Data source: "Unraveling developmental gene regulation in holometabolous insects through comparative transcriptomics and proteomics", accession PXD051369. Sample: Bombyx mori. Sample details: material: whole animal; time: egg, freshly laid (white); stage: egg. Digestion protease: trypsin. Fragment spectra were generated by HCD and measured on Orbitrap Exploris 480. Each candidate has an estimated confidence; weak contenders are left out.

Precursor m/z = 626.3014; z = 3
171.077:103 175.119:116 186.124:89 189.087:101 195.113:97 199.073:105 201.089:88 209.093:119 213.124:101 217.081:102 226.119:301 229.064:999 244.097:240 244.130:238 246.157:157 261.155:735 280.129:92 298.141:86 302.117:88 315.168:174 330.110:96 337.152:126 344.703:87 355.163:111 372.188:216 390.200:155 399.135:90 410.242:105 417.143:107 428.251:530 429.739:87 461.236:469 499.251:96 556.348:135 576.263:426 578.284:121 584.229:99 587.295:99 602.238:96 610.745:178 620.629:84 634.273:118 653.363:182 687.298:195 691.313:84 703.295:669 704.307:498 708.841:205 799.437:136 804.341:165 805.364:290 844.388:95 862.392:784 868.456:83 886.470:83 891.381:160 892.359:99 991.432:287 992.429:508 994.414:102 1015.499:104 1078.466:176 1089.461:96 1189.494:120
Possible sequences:
* [+57.0215]-KEIKDQSEGTQDAENK 75%
* K[+57.0215]EIKDQSEGTQDAENK 15%
The peaks do not settle the modification site.
Protein match: Heat shock protein 20.8 (Hsp20.8A, Q9GN07); Protein positions: 171-186; Neutral mass: 1875.882 Da
Assignments under the best match: y8 = 862.392 | y2 = 261.155 | b3 = 428.251 | y4 = 461.236 | y5 = 576.263 | y7 = 805.364 | y9 = 991.432 | y2-17 = 244.130 | y3-18 = 372.188 | b12(2+) = 708.841 | y6-17 = 687.298 | b5-18 = 653.363 | y10 = 1078.466 | b2 = 315.168 | y3 = 390.200 | b6 = 799.437 | b4 = 556.348 | b10-18(2+) = 578.284 | y11-17 = 1189.494 | SE-18 internal = 199.073 | b3-18 = 410.242 | b8 = 1015.499 | SE internal = 217.081 | SE-28 internal = 189.087 | b10(2+) = 587.295 | b8-18(2+) = 499.251 | y8-18 = 844.388 | b1 = 186.124 | AE internal = 201.089 | b2-17 = 298.141 | precursor-17(3+) = 620.629 | b7 = 886.470 | b7-18 = 868.456